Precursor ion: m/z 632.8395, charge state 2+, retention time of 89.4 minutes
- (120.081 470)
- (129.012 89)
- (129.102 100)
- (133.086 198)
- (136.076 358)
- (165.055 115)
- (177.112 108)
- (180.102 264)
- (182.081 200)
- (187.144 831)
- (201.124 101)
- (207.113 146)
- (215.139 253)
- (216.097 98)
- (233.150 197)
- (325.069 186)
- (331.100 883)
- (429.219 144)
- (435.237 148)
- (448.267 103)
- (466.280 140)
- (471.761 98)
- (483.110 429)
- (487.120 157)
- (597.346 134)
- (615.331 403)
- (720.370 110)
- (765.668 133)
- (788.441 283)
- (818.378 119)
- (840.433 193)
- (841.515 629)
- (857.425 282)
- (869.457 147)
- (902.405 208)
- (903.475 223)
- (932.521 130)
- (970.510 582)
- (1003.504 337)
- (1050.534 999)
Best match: TLFDSRHLLY (99%)
Modified residues: none | Theoretical neutral mass: 1263.6612 Da | Mass error: +2.6 ppm | Explained intensity: 44% | Bonds covered: 7 of 9 | Measured neutral mass: 1263.664 Da | Residues whose order the peaks leave open: T1-L2, S5-R6
Explained peaks:
182.081  y1
788.441  y6
903.475  y7
1050.534  y8
215.139  b2
720.370  b6
857.425  b7
429.219  b7^2
970.510  b8
187.144  a2
120.081  Imm-F
136.076  Imm-Y

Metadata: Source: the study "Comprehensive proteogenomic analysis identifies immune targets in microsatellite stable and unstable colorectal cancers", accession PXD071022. Organism(s): Homo sapiens. Conditions of this sample: material: primary tumor tissue (colon); clinical group: colorectal adenocarcinoma; extract: HLA class I peptides (W6/32 immunoprecipitation). Peptides analyzed as is, no protease digest. Which instrument? Orbitrap Ascend.